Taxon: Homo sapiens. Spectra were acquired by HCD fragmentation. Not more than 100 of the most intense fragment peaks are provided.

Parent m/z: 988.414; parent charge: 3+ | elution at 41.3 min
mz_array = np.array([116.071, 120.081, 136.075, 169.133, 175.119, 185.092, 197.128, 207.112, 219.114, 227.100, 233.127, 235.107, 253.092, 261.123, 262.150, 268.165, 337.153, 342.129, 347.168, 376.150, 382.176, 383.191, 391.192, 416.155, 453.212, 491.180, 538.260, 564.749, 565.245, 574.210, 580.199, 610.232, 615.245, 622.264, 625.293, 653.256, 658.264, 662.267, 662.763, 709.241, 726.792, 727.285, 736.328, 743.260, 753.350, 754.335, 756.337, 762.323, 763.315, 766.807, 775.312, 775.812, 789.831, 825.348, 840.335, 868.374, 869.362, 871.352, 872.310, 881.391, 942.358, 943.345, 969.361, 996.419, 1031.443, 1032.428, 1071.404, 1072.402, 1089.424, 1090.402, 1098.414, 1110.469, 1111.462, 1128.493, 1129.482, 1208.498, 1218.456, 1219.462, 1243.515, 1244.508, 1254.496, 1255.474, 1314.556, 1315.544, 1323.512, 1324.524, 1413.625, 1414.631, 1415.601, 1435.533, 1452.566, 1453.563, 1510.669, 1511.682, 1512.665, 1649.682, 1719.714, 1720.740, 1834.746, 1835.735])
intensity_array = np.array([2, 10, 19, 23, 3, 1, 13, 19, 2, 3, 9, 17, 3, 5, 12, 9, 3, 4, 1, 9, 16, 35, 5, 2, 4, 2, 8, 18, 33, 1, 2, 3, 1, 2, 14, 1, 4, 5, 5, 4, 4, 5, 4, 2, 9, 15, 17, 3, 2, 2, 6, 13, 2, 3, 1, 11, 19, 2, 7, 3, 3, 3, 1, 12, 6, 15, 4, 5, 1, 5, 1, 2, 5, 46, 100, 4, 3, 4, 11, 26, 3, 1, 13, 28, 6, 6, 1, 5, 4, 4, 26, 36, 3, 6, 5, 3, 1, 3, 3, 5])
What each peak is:
m/z 175.119: y1
m/z 262.150: y2
m/z 391.192: y3
m/z 538.260: y4
m/z 625.293: y5
m/z 754.335: y6
m/z 869.362: y7
m/z 1032.428: y8
m/z 1129.482: y9
m/z 565.245: y9^2+
m/z 1244.508: y10
m/z 1315.544: y11
m/z 756.337: y13^2+
m/z 235.107: b2
m/z 382.176: b3
m/z 453.212: b4
m/z 881.391: b7
m/z 996.419: b8
m/z 1208.498: b10
m/z 1323.512: b11
m/z 662.267: b11^2+
m/z 1452.566: b12
m/z 726.792: b12^2+
m/z 775.312: b13^2+
m/z 1719.714: b15
m/z 1834.746: b16
m/z 261.123: y4-NH3^2+
m/z 736.328: y6-H2O
m/z 1111.462: y9-H2O
m/z 653.256: b11-H2O^2+
m/z 1435.533: b12-NH3
m/z 766.807: b13-NH3^2+
m/z 207.112: a2
m/z 169.133: int. PV-CO
m/z 197.128: int. PV
m/z 219.114: int. FA
m/z 227.100: int. EP
m/z 253.092: int. HD
m/z 268.165: int. PVA
m/z 342.129: int. DEP
m/z 376.150: int. DPY
m/z 383.191: int. PVAD
m/z 416.155: int. YHD
m/z 491.180: int. DPYD
m/z 120.081: imm(F)
m/z 136.075: imm(Y)
m/z 662.763: b11^2+ isotope
m/z 1324.524: b11 isotope
m/z 1453.563: b12 isotope
m/z 1835.735: b16 isotope
Interpretation: AYFAQYHDPDDEPVADPYDQ(deam)SFESR (confidence 85%); AYFAQYHDPDDEPVADPYDQSFESR at M+1 (confidence 15%)
Elemental formula: C132H175N31O48
Calculated mass: 2962.2206 Da
Matched intensity: 71%
Bond coverage: 20 of 24
Source protein: Mitogen-activated protein kinase 14 (MAPK14, Q16539)
Stretches of unproven order: A1-Y2, Q5-H7, P9-D10